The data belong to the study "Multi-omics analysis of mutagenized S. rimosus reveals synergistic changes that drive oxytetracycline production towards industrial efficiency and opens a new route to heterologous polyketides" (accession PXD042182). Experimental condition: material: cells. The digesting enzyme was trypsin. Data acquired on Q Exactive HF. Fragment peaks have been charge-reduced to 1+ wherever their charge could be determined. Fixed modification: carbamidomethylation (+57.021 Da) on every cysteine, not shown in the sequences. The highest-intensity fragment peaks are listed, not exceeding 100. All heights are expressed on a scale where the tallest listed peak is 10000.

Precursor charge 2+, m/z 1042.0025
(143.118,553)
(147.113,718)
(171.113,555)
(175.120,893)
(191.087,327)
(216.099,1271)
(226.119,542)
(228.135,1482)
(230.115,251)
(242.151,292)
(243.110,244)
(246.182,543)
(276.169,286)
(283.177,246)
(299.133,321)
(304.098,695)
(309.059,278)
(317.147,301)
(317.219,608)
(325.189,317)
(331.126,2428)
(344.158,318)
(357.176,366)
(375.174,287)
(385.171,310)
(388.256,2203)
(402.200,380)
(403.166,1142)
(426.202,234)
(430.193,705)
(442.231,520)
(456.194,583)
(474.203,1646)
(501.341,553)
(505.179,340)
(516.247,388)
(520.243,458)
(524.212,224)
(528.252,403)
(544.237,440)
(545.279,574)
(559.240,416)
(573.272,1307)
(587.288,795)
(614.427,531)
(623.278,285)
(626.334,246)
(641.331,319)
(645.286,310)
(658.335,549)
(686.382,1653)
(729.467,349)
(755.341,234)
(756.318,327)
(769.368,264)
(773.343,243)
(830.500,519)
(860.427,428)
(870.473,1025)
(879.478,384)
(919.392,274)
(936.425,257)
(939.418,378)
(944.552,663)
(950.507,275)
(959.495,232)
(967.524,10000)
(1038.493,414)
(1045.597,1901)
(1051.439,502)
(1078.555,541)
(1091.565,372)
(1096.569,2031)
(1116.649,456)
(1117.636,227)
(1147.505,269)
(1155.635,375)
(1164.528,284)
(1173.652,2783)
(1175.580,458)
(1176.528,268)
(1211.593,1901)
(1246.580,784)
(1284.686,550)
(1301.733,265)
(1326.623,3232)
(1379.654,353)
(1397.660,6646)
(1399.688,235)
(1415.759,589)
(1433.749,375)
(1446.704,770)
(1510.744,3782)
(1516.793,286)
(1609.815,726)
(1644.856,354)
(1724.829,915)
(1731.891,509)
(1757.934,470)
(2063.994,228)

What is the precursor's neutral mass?
The neutral mass is 2081.990 Da, from (m/z − 1.00728) × 2.

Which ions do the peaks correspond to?
175.12 y1 +R
276.17 y2 +T
686.38 y6
870.47 y8 +PS
967.52 y9 +P
1096.57 y10 +E
1211.59 y11 +D
1326.62 y12 +D
1397.66 y13 +A
1510.74 y14 +I
1609.82 y15 +V
1724.83 y16 +D
171.11 b2 +AV
228.14 b3 +G
474.20 b5 +MD
573.27 b6 +V
1078.56 y10-18
1379.65 y13-18
456.19 b5-18
143.12 a2
545.28 a6
304.10 internal GMD
385.17 internal SPAE
403.17 internal VGMD

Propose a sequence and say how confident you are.
1. AVGMDVIADDEPPSPAELTR (confidence 99%)

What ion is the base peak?
Assignment for m/z 967.524: y9, i.e. the last 9 residues (PPSPAELTR), charge 1+.

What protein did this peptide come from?
Acetyltransferase (GNAT) family protein (SRIMR7_07910, A0ABY3Z0N9), residues 36 to 55.

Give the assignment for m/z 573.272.
That's b6 at m/z 573.272, in other words the first 6 residues (AVGMDV), charge 1+.